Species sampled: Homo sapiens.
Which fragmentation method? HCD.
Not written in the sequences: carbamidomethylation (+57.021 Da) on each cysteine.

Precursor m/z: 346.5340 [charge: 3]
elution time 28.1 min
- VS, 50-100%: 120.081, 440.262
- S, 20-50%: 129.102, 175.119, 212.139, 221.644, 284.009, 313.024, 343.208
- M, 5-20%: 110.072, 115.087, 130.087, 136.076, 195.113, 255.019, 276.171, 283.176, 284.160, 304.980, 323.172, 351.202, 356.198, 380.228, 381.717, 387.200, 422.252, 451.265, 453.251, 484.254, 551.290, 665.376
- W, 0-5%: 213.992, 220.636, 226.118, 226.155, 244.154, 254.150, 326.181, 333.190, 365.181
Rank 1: FKPPQPPAR, 0.99
Modifications: none; Error: -1.6 ppm; Intensity explained: 53%; Bond coverage: 5 of 8; Protein match: Eukaryotic translation initiation factor 3 subunit H (EIF3H, O15372); Organism: Homo sapiens
Assignments:
m/z 175.119: y1
m/z 343.208: y3
m/z 440.262: y4
m/z 220.636: y4²⁺
m/z 665.376: y6
m/z 333.190: y6²⁺
m/z 381.717: y7²⁺
m/z 276.171: b2
m/z 326.181: y3-NH3
m/z 422.252: y4-H2O
m/z 551.290: y5-NH3
m/z 356.198: b3-NH3
m/z 453.251: b4-NH3
m/z 195.113: PP internal
m/z 226.118: PQ internal
m/z 226.155: KP internal
m/z 323.172: PPQ internal
m/z 451.265: KPPQ internal
m/z 120.081: imm F